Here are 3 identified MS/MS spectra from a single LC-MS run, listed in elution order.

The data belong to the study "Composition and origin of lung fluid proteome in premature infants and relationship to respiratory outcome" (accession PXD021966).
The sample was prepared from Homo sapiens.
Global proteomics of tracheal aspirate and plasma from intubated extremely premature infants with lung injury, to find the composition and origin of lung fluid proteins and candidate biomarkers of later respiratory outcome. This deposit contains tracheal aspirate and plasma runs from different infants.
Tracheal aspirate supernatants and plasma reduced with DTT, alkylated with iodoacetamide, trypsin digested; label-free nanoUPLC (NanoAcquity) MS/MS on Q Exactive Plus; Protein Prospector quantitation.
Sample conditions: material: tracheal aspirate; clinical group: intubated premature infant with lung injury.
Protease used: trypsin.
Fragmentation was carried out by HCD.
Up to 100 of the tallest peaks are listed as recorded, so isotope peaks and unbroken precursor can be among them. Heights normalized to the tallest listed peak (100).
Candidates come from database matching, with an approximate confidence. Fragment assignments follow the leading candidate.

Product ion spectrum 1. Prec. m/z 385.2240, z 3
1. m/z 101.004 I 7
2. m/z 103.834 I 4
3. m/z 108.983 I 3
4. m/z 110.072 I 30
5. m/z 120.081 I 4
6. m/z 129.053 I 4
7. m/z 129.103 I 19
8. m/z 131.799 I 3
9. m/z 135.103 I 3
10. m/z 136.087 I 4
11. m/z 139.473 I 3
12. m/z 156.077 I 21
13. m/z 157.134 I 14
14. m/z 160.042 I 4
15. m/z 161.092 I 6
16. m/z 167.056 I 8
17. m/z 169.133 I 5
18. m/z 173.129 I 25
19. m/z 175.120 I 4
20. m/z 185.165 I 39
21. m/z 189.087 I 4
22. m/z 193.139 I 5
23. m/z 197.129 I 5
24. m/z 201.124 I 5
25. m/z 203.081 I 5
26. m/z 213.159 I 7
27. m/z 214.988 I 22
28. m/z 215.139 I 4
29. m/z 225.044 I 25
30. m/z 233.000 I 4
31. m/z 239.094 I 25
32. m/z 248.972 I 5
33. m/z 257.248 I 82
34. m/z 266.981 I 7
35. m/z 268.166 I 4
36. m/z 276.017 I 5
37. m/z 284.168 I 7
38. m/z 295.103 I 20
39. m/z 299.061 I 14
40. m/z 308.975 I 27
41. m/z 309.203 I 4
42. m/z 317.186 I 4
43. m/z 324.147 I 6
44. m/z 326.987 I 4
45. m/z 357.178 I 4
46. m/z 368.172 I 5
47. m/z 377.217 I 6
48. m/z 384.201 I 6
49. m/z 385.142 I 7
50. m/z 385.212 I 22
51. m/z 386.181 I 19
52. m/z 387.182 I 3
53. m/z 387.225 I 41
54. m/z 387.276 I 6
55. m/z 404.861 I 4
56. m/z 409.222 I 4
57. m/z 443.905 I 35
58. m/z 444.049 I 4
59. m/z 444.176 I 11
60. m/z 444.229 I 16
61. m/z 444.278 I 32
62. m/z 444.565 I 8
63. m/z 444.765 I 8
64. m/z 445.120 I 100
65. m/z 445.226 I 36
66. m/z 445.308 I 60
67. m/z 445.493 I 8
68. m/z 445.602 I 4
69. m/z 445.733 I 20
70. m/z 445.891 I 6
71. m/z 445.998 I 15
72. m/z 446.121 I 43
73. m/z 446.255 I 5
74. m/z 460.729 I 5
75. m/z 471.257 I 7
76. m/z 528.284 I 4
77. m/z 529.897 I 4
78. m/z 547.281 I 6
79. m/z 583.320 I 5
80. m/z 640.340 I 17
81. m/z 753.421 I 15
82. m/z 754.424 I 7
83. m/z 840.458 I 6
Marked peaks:
156.077 → y1
284.168 → y2
583.320 → y5
640.340 → y6
753.421 → y7
377.217 → y7^2
840.458 → y8
471.257 → y9^2
213.159 → b2
185.165 → a2
110.072 → immonium H
754.424 → y7+i
Peptide call: VLTSLGDAIKH 0.90

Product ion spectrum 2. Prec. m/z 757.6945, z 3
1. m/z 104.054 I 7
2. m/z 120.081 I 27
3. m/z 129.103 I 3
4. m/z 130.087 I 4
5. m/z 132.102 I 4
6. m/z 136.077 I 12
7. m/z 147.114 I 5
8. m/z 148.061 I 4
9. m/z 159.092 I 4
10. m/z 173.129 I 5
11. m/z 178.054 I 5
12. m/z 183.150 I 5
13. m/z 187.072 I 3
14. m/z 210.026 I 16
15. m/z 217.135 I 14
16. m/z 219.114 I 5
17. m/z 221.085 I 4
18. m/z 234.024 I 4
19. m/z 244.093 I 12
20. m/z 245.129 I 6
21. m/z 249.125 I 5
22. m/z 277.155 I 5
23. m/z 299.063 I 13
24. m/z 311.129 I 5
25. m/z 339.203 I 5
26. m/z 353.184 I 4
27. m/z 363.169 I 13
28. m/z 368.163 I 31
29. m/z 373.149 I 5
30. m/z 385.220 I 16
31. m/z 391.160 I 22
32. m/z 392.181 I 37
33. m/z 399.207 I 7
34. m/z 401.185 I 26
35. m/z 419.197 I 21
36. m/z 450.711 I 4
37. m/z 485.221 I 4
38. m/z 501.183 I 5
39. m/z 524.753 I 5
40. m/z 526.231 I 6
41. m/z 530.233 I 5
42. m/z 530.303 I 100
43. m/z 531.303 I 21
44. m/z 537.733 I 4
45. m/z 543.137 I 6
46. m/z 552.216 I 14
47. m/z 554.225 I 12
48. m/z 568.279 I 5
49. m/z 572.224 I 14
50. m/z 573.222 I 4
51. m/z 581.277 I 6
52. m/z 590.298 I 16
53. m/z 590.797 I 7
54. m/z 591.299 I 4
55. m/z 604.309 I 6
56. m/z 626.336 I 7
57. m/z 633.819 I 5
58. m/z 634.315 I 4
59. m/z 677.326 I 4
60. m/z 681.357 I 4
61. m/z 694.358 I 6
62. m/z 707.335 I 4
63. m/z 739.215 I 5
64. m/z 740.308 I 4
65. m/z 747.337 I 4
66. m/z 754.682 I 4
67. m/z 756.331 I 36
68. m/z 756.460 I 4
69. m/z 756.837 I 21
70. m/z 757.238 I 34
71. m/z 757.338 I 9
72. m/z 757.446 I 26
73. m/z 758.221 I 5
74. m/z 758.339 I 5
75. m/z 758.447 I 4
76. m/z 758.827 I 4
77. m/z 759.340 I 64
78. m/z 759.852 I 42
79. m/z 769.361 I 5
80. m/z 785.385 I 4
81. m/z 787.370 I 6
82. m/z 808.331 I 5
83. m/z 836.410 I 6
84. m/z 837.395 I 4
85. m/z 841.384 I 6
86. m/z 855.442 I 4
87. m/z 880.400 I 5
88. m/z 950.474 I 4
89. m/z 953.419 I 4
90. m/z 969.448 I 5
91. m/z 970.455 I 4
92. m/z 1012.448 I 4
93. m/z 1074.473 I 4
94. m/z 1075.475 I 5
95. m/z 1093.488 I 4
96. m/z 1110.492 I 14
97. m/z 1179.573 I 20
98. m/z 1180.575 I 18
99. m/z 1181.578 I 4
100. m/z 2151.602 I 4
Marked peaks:
132.102 → y1
568.279 → y5
681.357 → y6
841.384 → y7
969.448 → y8
485.221 → y8^2
1179.573 → y10
590.298 → y10^2
633.819 → y11^2
677.326 → y12^2
787.370 → b8
353.184 → b4-NH3
769.361 → b8-H2O
1074.473 → b11-H2O
1075.475 → b11-NH3
104.054 → immonium M
590.797 → y10^2+i
591.299 → y10^2+2i
970.455 → y8+i
1180.575 → y10+i
1181.578 → y10+2i
Peptide call: QALGVC(cam)GTMSSPLQC(cam)IHSPDL 0.90

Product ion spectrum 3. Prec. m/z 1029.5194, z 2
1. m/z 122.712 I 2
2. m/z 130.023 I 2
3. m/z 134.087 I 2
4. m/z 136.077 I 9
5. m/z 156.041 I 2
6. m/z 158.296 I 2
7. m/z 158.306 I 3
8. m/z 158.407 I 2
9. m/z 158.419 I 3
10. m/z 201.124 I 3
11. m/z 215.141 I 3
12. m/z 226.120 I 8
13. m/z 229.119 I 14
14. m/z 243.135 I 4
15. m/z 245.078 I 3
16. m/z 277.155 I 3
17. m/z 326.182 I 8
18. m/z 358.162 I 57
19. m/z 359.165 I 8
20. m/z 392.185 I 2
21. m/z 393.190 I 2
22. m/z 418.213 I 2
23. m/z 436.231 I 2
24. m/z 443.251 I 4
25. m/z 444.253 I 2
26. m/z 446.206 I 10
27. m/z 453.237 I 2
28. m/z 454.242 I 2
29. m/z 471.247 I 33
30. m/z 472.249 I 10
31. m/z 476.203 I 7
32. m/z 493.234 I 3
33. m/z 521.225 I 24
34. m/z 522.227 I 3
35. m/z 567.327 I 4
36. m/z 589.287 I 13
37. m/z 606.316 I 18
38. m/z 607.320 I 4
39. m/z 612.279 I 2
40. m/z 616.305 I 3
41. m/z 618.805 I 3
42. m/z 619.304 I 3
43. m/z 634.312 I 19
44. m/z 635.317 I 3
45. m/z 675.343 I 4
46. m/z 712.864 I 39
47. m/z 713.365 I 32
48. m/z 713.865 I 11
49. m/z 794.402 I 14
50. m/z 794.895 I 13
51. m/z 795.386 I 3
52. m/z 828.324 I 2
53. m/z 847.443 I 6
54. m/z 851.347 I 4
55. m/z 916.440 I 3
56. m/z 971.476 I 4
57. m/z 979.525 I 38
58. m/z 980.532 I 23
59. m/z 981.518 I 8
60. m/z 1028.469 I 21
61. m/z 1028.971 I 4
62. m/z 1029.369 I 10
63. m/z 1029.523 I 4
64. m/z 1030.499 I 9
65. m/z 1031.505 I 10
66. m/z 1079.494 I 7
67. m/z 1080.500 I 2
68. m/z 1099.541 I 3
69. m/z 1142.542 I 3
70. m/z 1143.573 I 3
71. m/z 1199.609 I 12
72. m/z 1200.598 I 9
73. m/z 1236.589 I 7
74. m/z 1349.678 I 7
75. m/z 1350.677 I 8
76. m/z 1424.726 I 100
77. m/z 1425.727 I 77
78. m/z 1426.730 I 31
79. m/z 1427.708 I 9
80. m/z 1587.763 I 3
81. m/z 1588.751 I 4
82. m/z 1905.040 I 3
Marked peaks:
326.182 → y3
454.242 → y4
567.327 → y5
979.525 → y9
1199.609 → y11
1424.726 → y13
712.864 → y13^2
794.402 → y14^2
229.119 → b2
358.162 → b3
471.247 → b4
634.312 → b5
916.440 → b8
436.231 → y4-H2O
453.237 → b4-H2O
616.305 → b5-H2O
201.124 → a2
443.251 → a4
606.316 → a5
1029.523 → p^2
215.141 → internal-EL-CO
226.120 → internal-PQ
243.135 → internal-EL
245.078 → internal-DE
277.155 → internal-LY
446.206 → internal-YPQG
521.225 → internal-DELY
136.077 → immonium Y
359.165 → b3+i
444.253 → a4+i
472.249 → b4+i
522.227 → internal-DELY+i
607.320 → a5+i
635.317 → b5+i
713.365 → y13^2+i
713.865 → y13^2+2i
980.532 → y9+i
1425.727 → y13+i
1426.730 → y13+2i
Peptide call: LDELYPQGYPESVIQHLG 0.99